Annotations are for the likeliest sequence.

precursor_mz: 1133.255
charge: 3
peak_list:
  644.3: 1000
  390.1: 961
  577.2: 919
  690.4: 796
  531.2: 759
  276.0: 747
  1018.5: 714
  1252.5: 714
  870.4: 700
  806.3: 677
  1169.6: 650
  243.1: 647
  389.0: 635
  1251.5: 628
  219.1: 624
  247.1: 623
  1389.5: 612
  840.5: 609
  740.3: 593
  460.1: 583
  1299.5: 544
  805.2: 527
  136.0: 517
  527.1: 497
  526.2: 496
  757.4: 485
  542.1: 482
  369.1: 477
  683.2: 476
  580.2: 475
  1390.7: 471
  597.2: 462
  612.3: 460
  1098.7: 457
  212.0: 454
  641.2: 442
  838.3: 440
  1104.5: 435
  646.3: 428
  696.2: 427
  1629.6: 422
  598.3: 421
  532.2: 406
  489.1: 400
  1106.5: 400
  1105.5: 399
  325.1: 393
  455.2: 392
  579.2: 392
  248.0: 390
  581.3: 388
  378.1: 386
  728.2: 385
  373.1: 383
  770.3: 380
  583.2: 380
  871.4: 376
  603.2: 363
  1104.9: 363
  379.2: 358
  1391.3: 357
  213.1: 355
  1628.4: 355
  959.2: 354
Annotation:
276.0 → y2
389.0 → y3
460.1 → y4
531.2 → y5
644.3 → y6
757.4 → y7
870.4 → y8
1098.7 → y10
1169.6 → y11
527.1 → b5
641.2 → b7
740.3 → b8
1389.5 → b15
136.0 → immonium Y
871.4 → y8 iso1
1390.7 → b15 iso1
Matches:
  DKGLLGGVGDEGGYAPNLGSNQEALDILIAAIEK - 90%
PTMs: none; Matched intensity: 29%; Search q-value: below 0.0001; Source protein: Enolase (eno, Q110V4); Protein positions: 196-229; Taxon: Trichodesmium erythraeum; Observed mass: 3396.743 Da

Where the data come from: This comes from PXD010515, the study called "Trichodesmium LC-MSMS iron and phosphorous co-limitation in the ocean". Biological source: Trichodesmium erythraeum IMS101. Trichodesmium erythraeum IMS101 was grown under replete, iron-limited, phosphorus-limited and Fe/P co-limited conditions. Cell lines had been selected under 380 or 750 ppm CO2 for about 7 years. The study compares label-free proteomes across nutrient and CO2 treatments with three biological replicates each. The sample: strain: IMS101. Protease used: trypsin. Measured on Orbitrap Fusion. Fragment m/z values are accurate only to about 0.5.